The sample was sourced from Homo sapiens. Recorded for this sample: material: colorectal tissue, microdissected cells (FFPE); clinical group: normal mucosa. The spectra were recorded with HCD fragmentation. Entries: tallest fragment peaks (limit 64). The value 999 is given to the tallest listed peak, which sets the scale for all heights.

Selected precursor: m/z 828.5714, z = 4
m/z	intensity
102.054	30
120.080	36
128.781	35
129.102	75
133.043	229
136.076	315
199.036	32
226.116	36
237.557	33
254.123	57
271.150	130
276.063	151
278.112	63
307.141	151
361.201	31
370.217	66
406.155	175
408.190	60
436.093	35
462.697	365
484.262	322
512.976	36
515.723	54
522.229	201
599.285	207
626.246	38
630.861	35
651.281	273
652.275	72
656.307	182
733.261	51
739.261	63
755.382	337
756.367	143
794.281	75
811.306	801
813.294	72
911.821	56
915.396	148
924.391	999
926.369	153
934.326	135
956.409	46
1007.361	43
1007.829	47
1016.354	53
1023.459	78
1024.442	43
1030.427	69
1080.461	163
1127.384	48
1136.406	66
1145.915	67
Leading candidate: NRVNDGVC(+57.02)DC(+57.02)C(+57.02)DGTDEYNSGVIC(+57.02)ENTC(+57.02)K (confidence 98%)
Precursor mass error: -3.8 ppm
Taxon: Homo sapiens
Peak identities:
102.054 → E immonium
129.102 → y1-H2O
133.043 → C(cam) immonium
136.076 → Y immonium
254.123 → b2-NH3
271.150 → b2
276.063 → int C(+57.02)D
278.112 → int YN
307.141 → y2
370.217 → b3
406.155 → y6^2+
408.190 → y3
436.093 → int C(+57.02)DC(+57.02)
462.697 → y7^2+
484.262 → b4
515.723 → b9^2+
522.229 → y4
599.285 → b5
651.281 → y5
656.307 → b6
733.261 → b12^2+
755.382 → b7
794.281 → y6-NH3
811.306 → y6
915.396 → b8
924.391 → y7
934.326 → b16^2+
1007.361 → b17-NH3^2+
1023.459 → y8
1030.427 → b9
1080.461 → y9
1136.406 → b20-NH3^2+